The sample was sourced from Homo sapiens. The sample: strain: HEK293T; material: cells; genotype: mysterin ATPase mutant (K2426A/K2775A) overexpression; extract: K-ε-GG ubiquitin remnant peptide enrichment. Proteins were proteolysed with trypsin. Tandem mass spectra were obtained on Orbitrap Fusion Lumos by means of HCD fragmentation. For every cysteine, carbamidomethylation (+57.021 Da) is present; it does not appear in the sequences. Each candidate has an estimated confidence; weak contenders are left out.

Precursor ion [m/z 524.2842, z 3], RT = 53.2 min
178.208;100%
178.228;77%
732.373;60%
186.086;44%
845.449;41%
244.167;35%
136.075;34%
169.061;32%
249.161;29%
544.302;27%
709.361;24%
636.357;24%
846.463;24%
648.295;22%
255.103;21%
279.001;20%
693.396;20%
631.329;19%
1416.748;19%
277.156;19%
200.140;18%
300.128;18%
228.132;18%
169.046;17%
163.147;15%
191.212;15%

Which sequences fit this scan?
GQNLAK[GG]ITQQMPK - 99%

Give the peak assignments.
244.167,y2
631.329,y5
732.373,y6
845.449,y7
544.302,y8(2+)
636.357,y10(2+)
693.396,y11(2+)
186.086,b2
300.128,b3
169.061,b2-17
709.361,b6-17